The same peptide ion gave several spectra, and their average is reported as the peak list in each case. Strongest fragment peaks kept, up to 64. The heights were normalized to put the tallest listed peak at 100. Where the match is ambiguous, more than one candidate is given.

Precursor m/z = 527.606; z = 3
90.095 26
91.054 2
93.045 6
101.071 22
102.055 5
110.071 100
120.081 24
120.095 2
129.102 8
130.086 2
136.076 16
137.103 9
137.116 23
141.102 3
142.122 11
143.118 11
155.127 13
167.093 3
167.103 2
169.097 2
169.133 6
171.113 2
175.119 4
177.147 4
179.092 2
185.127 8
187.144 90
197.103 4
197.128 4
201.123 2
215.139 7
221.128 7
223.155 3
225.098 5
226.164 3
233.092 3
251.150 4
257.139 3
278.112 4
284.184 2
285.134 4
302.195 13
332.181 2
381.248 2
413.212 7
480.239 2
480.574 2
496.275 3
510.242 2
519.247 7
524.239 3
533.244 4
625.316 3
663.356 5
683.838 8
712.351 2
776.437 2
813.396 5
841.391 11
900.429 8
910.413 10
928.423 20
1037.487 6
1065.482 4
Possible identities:
- TITIR[Label:13C(6)15N(4)]DESESHFK[Label:13C(6)15N(2)], probability 90%
Modified residues: a heavy SILAC label on R5 and a heavy SILAC label on K13; Elemental formula: C55[13C]12H107N13[15N]6O24; Theoretical neutral mass: 1579.7961 Da; Bonds covered: 3 of 12
Ion assignments:
* 110.07 = imm H
* 187.14 = a2
* 120.08 = imm F
* 137.12 = y1-H2O
* 302.20 = y2
* 155.13 = y1
* 683.84 = y11^2
* 215.14 = b2
* 519.25 = b9-H2O^2
* 1037.49 = b9-H2O
* 225.10 = internal SH
* 102.06 = imm E
* 197.13 = b2-H2O
* 197.10 = internal SH-CO
* 285.13 = internal HF
* 257.14 = internal HF-CO
* 496.28 = internal TIR[Label:13C(6)15N(4)]D
* 284.18 = y2-H2O
* 381.25 = internal TIR[Label:13C(6)15N(4)]

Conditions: organism=Escherichia coli. MS/MS fragmentation: HCD.